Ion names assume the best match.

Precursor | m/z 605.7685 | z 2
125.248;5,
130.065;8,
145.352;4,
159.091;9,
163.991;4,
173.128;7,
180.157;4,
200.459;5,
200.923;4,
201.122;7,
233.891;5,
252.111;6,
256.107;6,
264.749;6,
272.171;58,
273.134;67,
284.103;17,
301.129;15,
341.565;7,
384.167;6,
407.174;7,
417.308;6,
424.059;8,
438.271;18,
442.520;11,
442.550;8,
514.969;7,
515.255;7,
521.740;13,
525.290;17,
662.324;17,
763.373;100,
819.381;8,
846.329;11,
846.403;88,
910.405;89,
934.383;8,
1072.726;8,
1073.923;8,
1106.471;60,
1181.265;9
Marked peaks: {"272.171": "y_2", "515.255": "y_4", "662.324": "y_5", "763.373": "y_6", "910.405": "y_7", "301.129": "b_2", "846.403": "y_7-CH4SO", "284.103": "b_2-NH3", "384.167": "b_3-CH4SO", "273.134": "a_2", "159.091": "imm(W)"}
Proposed peptides: {"NWM(ox)TFNEPR": "99%"}
Modified residues: oxidation on M3
Chemical formula: C53H75N15O16S
Error: -1.0 ppm
Intensity explained: 62%
Bond coverage: 5 of 8

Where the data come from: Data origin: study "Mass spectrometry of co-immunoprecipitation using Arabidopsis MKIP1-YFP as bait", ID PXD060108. Biological source: Arabidopsis thaliana. Sample conditions: strain: Col-0; extract: anti-YFP co-immunoprecipitate. Proteins were cut into peptides with trypsin. MS/MS acquired on Q Exactive. The software merged each recognised isotope cluster into one peak at charge 1.